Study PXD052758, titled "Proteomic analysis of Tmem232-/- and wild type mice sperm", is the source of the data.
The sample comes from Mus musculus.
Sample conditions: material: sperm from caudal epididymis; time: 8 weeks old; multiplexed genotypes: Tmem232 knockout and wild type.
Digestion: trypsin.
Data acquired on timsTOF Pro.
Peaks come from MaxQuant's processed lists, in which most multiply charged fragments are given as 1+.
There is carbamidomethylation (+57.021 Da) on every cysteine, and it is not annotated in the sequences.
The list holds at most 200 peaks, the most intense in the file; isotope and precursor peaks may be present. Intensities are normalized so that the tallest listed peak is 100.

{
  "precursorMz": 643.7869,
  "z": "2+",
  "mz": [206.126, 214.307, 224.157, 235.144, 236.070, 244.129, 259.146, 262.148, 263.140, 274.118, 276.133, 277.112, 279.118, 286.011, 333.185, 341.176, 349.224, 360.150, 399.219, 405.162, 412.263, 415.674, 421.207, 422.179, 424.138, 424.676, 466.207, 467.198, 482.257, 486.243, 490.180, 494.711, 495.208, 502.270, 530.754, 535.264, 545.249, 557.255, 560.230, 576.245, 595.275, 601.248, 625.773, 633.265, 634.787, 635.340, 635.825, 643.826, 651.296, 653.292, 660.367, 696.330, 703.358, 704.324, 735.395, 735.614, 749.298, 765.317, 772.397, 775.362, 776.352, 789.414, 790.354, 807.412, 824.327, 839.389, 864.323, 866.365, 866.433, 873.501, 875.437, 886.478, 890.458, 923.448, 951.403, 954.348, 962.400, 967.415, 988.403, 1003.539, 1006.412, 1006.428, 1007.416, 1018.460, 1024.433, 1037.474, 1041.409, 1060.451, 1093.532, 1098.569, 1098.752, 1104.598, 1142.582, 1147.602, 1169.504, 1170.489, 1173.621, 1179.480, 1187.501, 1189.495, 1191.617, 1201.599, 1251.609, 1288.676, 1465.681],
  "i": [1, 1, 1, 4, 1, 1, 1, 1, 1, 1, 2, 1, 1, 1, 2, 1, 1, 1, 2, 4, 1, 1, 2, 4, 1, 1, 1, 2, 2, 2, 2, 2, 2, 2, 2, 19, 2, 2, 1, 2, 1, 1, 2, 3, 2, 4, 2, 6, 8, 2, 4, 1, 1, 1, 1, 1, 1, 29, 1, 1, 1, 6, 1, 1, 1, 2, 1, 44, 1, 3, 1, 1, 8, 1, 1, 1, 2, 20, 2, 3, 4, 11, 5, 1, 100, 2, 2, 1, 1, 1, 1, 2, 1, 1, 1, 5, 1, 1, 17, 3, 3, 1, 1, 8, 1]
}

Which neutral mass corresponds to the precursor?
It is 1285.559 Da, since (m/z − 1.00728) × 2 gives that value.

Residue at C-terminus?
Arginine [R].

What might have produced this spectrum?
* VYGTTDDLCSR (99%)

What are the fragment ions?
y2 +SR (262.148), y3 +C (422.179), y4 +L (535.264), y6 +DD (765.317), y7 +T (866.365), y8 +T (967.415), y9 +G (1024.433), y10 +Y (1187.501), b2 +VY (263.140), b4 +GT (421.207), y5-NH3 (633.265), y7-H2O++ (424.676), y9-H2O (1006.428), b9-H2O (1007.416), a2 (235.144), precursor-H2O++ (634.787)

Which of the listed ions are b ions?
b2 and b4.

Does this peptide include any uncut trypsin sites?
None present.

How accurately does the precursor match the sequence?
Referenced to the computed m/z of 643.7877, the error is -1.3 ppm.